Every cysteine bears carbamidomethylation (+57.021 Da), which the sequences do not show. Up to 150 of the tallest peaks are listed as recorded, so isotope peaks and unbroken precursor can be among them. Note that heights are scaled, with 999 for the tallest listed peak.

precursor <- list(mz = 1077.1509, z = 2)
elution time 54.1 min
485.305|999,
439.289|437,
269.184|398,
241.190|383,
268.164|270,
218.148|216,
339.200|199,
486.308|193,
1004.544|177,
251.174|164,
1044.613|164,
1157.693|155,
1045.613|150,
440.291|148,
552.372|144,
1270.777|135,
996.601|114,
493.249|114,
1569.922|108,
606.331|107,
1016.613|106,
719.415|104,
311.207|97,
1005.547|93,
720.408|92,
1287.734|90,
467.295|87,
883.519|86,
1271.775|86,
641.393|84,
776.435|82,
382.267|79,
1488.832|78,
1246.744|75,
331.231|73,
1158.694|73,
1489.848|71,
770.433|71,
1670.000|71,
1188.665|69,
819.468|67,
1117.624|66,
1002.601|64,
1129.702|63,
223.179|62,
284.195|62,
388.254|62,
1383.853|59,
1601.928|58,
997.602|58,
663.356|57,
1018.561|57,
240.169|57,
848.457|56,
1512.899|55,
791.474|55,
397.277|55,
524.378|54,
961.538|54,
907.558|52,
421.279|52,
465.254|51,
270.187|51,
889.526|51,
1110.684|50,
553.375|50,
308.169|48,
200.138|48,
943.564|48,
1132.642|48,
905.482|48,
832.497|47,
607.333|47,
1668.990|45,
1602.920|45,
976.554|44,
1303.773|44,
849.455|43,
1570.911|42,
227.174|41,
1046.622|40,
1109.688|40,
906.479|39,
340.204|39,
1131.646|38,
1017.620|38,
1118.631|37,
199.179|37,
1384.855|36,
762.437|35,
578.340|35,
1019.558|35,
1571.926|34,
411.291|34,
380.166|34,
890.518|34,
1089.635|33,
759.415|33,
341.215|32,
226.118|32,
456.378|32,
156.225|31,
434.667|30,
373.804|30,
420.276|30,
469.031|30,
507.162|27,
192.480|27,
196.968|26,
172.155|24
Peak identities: 218.15 y2, 331.23 y3, 388.25 y4, 485.31 y5, 641.39 y7, 770.43 y8, 883.52 y9, 996.60 y10, 1109.69 y11, 1246.74 y12, 1303.77 y13, 1488.83 y15, 1601.93 y16, 269.18 b2, 382.27 b3, 439.29 b4, 552.37 b5, 907.56 b9, 1044.61 b10, 1157.69 b11, 1270.78 b12, 1383.85 b13, 1512.90 b14, 1569.92 b15, 1668.99 b16, 200.14 y2-H2O, 251.17 b2-H2O, 421.28 b4-H2O, 241.19 a2, 411.29 a4, 524.38 a5, 1016.61 a10, 1129.70 a11, 199.18 internal-LI-CO, 227.17 internal-LI, 268.16 internal-PGL, 284.20 internal-LIG, 308.17 internal-GHI, 339.20 internal-PGLA, 341.22 internal-GLLG, 380.17 internal-GQGH, 397.28 internal-LIGL, 270.19 b2 iso1, 340.20 internal-PGLA iso1, 440.29 b4 iso1, 486.31 y5 iso1, 553.38 b5 iso1, 997.60 y10 iso1, 1017.62 a10 iso1, 1045.61 b10 iso1, 1046.62 b10 iso2, 1110.68 y11 iso1, 1158.69 b11 iso1, 1271.78 b12 iso1, 1384.86 b13 iso1, 1489.85 y15 iso1, 1602.92 y16 iso1, 1670.00 b16 iso1
Interpretation: (ac)-LLIGLLGQGHILLEGVPGLAK
Assignment confidence: probable, 85%
Other possibilities: another sequence or form (unlikely, 15%)
Mods: acetylation on the N-terminus; Monoisotopic mass: 2152.2984 Da; Intensity explained: 70%; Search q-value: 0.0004; Protein match: ATPase associated with various cellular activities, AAA_3 (Fjoh_0715, A5FM23); Position in protein: 45-65; Species: Flavobacterium johnsoniae; Stretches of unproven order: L1-L2, G7-Q8, A20-K21

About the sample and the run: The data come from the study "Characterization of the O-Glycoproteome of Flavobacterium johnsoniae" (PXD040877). The origin of the sample is Flavobacterium johnsoniae UW101. Sample conditions: strain: UW101; material: soluble fraction; extract: SDS-PAGE gel bands, trypsin digest. The proteins were cleaved with trypsin. Which instrument? Orbitrap Fusion Lumos.